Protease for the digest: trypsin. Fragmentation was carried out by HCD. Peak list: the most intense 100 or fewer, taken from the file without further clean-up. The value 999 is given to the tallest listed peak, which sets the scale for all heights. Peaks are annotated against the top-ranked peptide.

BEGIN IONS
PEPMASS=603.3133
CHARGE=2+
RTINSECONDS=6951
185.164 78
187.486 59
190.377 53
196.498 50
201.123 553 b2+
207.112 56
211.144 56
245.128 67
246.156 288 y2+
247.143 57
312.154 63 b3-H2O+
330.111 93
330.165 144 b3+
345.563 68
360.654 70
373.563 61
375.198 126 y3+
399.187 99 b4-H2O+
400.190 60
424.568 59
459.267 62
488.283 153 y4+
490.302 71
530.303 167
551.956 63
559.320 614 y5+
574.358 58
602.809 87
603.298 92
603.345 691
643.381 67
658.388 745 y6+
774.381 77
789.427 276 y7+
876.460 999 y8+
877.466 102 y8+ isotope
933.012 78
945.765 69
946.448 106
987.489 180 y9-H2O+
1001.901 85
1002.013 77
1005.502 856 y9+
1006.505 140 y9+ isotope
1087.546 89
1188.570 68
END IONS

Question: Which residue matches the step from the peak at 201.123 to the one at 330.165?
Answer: The spacing comes out at 129.042. That corresponds to glutamate (E), residue mass 129.043.

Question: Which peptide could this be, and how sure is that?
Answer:
#1 SLESMVALEAR [99%]

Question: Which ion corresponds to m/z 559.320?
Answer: m/z 559.320 represents y5+, namely the last 5 residues (ALEAR), charge 1+.

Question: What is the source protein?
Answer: magnesium chelatase (bchH-1, Q8KB39), residues 1153 to 1163.